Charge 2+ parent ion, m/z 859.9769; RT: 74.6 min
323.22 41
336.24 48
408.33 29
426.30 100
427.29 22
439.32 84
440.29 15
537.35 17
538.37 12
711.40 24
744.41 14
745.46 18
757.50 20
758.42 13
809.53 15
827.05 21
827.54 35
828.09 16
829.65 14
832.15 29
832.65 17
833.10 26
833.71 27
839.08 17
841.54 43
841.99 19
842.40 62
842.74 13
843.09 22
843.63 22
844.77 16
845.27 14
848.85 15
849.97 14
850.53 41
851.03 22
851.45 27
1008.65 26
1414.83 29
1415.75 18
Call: (itraq8)-GAYDAQGTLSK(itraq8)
ID confidence: probable, 90%
Next best: nothing close
Chemical formula: C61[13C]14H123N19[15N]2O24
Calculated monoisotopic mass: 1717.9460 Da
Error: -3.9 ppm
Intensity explained: 10%
Bond coverage: 2 of 10
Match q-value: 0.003
Observed mass: 1717.939 Da
Assignments:
711.40,b4
809.53,y5
850.53,prec-H2O²⁺
1008.65,y7

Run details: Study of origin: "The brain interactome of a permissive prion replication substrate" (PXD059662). Sample species: Mus musculus. Peptides were generated by digestion with trypsin. Fragmentation by CID; spectra measured on Orbitrap Fusion. Fragment tolerance: 0.5 m/z.